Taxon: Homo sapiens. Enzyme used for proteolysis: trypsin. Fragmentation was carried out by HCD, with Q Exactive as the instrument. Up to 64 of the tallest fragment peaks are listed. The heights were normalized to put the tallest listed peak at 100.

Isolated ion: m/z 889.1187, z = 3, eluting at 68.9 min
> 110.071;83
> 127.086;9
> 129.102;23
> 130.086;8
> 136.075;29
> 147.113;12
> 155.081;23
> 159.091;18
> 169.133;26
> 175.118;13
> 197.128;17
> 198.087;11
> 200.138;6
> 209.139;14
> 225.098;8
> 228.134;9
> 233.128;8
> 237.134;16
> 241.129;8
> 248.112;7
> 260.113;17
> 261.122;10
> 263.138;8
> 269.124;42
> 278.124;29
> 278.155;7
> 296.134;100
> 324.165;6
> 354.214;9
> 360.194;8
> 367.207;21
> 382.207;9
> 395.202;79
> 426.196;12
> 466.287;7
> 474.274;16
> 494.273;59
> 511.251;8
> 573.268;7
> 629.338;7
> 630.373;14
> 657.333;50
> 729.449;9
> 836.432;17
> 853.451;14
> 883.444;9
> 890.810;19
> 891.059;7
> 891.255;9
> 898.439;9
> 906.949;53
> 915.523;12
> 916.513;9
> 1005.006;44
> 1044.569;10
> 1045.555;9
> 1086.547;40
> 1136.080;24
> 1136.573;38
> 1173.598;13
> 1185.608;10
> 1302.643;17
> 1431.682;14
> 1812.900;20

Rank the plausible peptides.
ASHVVYPVPGNLEEEEWVRPVMK
Assignment confidence: 0.99

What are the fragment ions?
147.113 -> y1, 278.155 -> y2, 474.274 -> y4, 630.373 -> y5, 729.449 -> y6, 915.523 -> y7, 1044.569 -> y8, 1173.598 -> y9, 1302.643 -> y10, 1431.682 -> y11, 1812.900 -> y15, 906.949 -> y15²⁺, 1005.006 -> y17²⁺, 1086.547 -> y18²⁺, 1136.080 -> y19²⁺, 1185.608 -> y20²⁺, 836.432 -> y21³⁺, 296.134 -> b3, 395.202 -> b4, 494.273 -> b5, 657.333 -> b6, 853.451 -> b8, 129.102 -> y1-H2O, 130.086 -> y1-NH3, 261.122 -> y2-NH3, 360.194 -> y3-NH3, 898.439 -> y15-NH3²⁺, 278.124 -> b3-H2O, 1136.573 -> b20-NH3²⁺, 367.207 -> a4, 629.338 -> a6, 883.444 -> precursor-NH3³⁺, 127.086 -> int. PG-CO, 155.081 -> int. PG, 169.133 -> int. PV-CO, 197.128 -> int. PV, 200.138 -> int. NL-CO, 209.139 -> int. HV-CO, 225.098 -> int. SH, 228.134 -> int. NL, 237.134 -> int. HV, 263.138 -> int. VY, 269.124 -> int. PGN, 324.165 -> int. SHV, 382.207 -> int. PGNL, 511.251 -> int. PGNLE, 110.071 -> imm. H, 136.075 -> imm. Y, 159.091 -> imm. W